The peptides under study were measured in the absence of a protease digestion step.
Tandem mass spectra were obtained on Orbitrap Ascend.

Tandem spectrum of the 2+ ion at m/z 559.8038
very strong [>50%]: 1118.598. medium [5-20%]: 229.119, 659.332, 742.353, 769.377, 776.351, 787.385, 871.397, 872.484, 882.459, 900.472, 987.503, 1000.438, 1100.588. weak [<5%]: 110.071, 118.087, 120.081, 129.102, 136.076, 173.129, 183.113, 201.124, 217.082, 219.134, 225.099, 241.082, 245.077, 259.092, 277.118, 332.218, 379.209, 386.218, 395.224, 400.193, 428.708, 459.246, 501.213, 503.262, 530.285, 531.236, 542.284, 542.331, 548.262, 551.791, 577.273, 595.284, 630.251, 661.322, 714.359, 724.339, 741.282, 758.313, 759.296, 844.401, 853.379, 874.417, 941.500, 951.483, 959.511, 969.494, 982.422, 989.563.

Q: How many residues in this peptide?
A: Length: 9 residues.

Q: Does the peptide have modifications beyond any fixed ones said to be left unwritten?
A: Negative.

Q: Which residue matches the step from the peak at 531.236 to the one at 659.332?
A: They sit 128.096 apart, and that matches lysine (K) (residue mass 128.095).

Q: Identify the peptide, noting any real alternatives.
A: ENRMKQLSL
Probability correct: 99%

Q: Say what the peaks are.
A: y2 (219.134); y3 (332.218); y8 (989.563); b3 (400.193); b4 (531.236); b5 (659.332); b6 (787.385); b7 (900.472); b8 (987.503); y2-18 (201.124); b6-18 (769.377); b7-18 (882.459); b8-18 (969.494); a8 (959.511); parent (1118.598); NRMK internal (530.285)
Looks chimeric with: IQHSEFEEV/2 at m/z 559.26, with y1 (118.087); b3 (379.209); b5 (595.284); b6 (742.353); b7 (871.397); b8 (1000.438)